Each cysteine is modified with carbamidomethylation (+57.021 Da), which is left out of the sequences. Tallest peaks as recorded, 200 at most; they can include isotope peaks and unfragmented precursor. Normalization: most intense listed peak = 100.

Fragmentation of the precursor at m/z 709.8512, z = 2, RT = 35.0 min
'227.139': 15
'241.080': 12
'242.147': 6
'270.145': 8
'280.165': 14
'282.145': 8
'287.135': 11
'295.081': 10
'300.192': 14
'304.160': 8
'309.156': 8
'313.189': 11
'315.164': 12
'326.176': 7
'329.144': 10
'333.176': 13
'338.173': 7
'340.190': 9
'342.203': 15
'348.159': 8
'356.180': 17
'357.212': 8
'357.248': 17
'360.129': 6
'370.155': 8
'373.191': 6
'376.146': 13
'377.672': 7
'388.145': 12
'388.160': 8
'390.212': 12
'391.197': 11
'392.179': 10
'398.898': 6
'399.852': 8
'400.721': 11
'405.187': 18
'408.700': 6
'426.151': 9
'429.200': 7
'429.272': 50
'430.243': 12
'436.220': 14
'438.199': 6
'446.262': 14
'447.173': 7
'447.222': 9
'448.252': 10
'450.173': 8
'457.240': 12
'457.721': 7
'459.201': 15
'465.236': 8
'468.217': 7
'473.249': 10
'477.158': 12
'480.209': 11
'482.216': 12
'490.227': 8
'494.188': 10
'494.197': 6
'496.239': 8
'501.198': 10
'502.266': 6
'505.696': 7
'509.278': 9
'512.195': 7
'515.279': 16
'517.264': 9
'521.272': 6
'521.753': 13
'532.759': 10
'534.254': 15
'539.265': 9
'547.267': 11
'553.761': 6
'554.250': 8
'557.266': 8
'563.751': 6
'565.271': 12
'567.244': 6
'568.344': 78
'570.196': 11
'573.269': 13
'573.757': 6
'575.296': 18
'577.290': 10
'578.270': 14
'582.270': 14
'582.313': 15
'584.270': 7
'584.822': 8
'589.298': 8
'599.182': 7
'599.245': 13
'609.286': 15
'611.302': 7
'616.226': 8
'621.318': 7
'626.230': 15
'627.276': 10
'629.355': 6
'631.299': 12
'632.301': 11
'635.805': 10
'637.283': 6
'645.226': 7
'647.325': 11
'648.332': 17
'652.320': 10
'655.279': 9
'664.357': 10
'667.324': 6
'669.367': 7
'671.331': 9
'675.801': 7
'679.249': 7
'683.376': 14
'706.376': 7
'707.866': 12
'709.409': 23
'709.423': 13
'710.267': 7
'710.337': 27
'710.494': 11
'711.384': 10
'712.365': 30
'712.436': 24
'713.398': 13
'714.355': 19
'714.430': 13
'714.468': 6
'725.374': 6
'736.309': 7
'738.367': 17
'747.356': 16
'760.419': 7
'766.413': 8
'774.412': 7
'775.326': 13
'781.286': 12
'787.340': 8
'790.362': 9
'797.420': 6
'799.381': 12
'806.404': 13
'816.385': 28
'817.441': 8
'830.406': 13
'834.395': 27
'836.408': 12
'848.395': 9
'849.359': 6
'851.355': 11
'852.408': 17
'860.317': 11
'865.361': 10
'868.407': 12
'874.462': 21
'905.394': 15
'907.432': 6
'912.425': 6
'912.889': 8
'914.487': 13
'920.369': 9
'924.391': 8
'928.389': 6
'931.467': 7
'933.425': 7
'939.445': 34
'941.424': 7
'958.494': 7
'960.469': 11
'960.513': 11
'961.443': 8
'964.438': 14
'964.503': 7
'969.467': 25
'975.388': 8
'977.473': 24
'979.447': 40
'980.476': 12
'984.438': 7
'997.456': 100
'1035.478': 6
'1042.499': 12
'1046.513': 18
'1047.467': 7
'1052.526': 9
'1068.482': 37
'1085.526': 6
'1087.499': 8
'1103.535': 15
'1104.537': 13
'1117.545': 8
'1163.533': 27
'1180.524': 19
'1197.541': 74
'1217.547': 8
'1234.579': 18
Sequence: LAQEFM(ox)DPNPIK
Estimated confidence: 90%
PTMs: oxidation on M6 | Molecular formula: C63H99N15O20S | Calculated mass: 1417.6912 Da | Intensity explained: 9% | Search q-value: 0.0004
Peak assignments: y(5) (568.344), y(8) (977.473), y(10) (1234.579), y(3) (357.248), y(10)-NH3++ (609.286), y(6) (683.376), y(7) (830.406), b(3) (313.189), b(7) (851.355), y(7)-CH4SO (766.413), b(5) (589.298), y(10)-NH3 (1217.547), y(9)++ (553.761)

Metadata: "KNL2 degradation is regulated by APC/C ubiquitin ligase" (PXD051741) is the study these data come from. The biological source of the sample is Arabidopsis thaliana. Sample details: extract: IgG bead affinity purification, in-gel tryptic digest. The proteins underwent trypsin digestion. Acquired on maXis.